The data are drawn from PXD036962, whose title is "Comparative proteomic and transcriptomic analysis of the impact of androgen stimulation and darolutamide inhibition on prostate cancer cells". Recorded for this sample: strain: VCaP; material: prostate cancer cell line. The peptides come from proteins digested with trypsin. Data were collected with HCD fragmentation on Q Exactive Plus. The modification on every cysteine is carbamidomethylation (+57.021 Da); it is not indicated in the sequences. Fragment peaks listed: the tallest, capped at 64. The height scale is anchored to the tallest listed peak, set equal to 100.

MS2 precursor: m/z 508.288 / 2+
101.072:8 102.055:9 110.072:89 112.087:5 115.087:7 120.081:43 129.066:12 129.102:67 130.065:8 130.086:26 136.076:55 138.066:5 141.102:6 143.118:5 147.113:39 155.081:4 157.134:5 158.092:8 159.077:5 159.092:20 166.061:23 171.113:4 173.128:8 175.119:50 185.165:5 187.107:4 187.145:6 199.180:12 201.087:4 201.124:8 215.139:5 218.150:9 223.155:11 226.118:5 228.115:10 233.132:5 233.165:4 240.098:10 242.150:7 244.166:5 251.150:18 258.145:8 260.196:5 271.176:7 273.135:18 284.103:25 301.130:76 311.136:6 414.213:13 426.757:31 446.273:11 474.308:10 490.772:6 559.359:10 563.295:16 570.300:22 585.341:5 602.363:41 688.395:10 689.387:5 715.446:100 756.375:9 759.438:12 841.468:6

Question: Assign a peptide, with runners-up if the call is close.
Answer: YHLQSVIR
Confidence in the match: 0.99
Could also be: none found

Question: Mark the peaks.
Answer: 101.072 -> Q immonium, 110.072 -> H immonium, 112.087 -> R-NH3 immonium, 136.076 -> Y immonium, 158.092 -> y(1)-NH3, 175.119 -> y(1), 187.107 -> int. SV, 223.155 -> int. HL-CO, 242.150 -> int. LQ, 251.150 -> int. HL, 271.176 -> y(2)-NH3, 273.135 -> a(2), 301.130 -> b(2), 414.213 -> b(3), 426.757 -> y(7)²⁺, 474.308 -> y(4), 585.341 -> y(5)-NH3, 602.363 -> y(5), 715.446 -> y(6)